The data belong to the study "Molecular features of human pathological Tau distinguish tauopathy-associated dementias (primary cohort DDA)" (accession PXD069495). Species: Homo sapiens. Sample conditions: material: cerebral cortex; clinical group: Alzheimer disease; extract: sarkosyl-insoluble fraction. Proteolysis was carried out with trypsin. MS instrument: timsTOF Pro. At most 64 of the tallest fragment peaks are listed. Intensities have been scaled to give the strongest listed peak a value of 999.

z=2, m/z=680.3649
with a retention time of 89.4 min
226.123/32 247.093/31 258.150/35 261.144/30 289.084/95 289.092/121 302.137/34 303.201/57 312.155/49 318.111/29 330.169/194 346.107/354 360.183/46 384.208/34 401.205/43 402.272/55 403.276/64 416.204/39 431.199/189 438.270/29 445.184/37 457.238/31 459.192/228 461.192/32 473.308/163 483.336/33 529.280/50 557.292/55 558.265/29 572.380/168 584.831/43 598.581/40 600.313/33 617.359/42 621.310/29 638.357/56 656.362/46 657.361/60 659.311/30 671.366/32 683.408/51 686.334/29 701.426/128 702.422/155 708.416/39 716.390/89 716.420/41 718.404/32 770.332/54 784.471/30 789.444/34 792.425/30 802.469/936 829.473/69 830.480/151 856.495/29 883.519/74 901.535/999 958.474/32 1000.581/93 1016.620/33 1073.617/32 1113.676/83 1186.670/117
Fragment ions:
- y3, 303.201
- y4, 402.272
- y5, 473.308
- y6, 572.380
- y7, 701.426
- y8, 802.469
- y9, 901.535
- y12, 1186.670
- b2, 289.084
- b3, 346.107
- b4, 459.192
- b5, 558.265
- b6, 659.311
- b9, 958.474
- y7-H2O, 683.408
- y8-H2O, 784.471
- y9-H2O, 883.519
- y12-H2O^2, 584.831
- b7-H2O, 770.332
- a3, 318.111
- a4, 431.199
- prec-H2O^2, 671.366
- VTE-H2O internal, 312.155
- VTE internal, 330.169
- TEVA internal, 401.205
Proposed peptide: [+42.0106]-MDGIVTEVAVGVK (secure, 99%)
Error: +2.7 ppm
Intensity explained: 68%
Bonds covered: 10 of 12
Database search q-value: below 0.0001
From protein: Polypyrimidine tract-binding protein 2 (PTBP2, Q9UKA9)
Position in protein: 1-13
Observed mass: 1358.715 Da